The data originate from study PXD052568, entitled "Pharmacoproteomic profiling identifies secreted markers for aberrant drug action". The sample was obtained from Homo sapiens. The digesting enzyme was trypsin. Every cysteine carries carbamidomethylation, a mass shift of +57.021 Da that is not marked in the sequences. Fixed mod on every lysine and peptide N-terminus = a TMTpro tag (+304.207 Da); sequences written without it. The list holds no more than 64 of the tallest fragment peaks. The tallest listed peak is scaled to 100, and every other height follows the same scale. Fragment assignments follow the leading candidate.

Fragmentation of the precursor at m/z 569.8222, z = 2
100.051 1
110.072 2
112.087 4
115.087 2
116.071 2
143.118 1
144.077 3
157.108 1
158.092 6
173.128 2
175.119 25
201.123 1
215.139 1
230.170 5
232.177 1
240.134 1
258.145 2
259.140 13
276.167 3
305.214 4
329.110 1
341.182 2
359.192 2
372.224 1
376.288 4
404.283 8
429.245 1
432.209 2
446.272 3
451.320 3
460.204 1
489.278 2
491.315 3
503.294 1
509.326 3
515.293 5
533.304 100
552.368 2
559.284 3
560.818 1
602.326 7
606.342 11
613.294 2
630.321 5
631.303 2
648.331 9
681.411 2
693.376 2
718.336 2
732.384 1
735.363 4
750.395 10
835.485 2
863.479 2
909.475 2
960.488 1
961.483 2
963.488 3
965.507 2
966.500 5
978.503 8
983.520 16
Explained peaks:
175.119 y1
276.167 y2
446.272 y4
533.304 y5
648.331 y6
735.363 y7
404.283 b1
491.315 b2
606.342 b3
693.376 b4
750.395 b5
863.479 b6
157.108 y1-H2O
158.092 y1-NH3
259.140 y2-NH3
372.224 y3-NH3
429.245 y4-NH3
515.293 y5-H2O
630.321 y6-H2O
631.303 y6-NH3
718.336 y7-NH3
732.384 b5-H2O
376.288 a1
835.485 a6
560.818 precursor-H2O(2+)
215.139 internal IT
240.134 internal SGI-H2O
258.145 internal SGI
359.192 internal SGIT
112.087 Imm-R-NH3
305.214 intact tag
Likeliest peptide: VSN[+0.9840]SGITR
Confidence: secure
PTMs: deamidation on N3 | Elemental formula: C41[13C]7H84N12[15N]2O17 | Calculated mass: 1137.6314 Da | Mass error: -1.4 ppm | Cleavages seen: 7 of 7 | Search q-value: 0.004 | Species: Homo sapiens | Precursor neutral mass: 1137.630 Da